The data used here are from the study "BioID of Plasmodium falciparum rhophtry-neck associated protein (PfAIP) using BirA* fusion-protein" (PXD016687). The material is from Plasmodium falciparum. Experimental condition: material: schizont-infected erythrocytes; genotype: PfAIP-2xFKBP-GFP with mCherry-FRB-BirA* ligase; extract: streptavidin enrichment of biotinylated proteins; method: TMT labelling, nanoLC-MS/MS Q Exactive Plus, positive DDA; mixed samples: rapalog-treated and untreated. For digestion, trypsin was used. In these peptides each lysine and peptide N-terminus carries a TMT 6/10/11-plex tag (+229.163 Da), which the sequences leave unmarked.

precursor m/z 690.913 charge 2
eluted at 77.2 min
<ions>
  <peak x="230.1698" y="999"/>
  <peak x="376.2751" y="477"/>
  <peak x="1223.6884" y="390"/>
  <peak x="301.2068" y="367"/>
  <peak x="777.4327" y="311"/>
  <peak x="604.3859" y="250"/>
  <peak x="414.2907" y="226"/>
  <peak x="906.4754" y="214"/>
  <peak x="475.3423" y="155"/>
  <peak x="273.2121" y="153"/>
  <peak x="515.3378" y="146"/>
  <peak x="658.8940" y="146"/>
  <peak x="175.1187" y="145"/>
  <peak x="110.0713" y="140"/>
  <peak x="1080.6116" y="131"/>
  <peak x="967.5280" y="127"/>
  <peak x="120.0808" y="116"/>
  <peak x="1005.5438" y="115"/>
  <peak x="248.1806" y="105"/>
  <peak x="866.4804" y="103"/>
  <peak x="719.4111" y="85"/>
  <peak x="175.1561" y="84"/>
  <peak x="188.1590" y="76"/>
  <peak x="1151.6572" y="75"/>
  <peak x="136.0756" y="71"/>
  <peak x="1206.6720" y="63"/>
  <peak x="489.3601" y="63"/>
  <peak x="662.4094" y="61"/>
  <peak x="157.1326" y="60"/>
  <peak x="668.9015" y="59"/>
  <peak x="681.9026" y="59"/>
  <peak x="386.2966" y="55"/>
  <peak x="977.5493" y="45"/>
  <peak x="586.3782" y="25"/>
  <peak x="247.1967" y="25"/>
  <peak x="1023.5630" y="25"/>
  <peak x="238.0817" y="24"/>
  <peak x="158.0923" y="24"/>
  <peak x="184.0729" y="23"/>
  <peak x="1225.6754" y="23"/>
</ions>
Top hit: ALTFDEVK
Match confidence: near certain
Close rivals: -
Formula: C58[13C]8H107N11[15N]2O18
Monoisotopic mass: 1379.8066 Da
Matched intensity: 72%
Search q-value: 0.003
From protein: 40S ribosomal protein S4 (PF3D7_1105400, Q8IIU8)
Protein positions: 55-62
Ion assignments: 120.0808 -> imm F, 230.1698 -> cleaved tag, 273.2121 -> a1, 301.2068 -> b1, 376.2751 -> y1, 386.2966 -> a2, 414.2907 -> b2, 475.3423 -> y2, 515.3378 -> b3, 586.3782 -> y3-H2O, 604.3859 -> y3, 662.4094 -> b4, 681.9026 -> p-H2O^2, 719.4111 -> y4, 777.4327 -> b5, 866.4804 -> y5, 906.4754 -> b6, 967.5280 -> y6, 977.5493 -> a7, 1005.5438 -> b7, 1080.6116 -> y7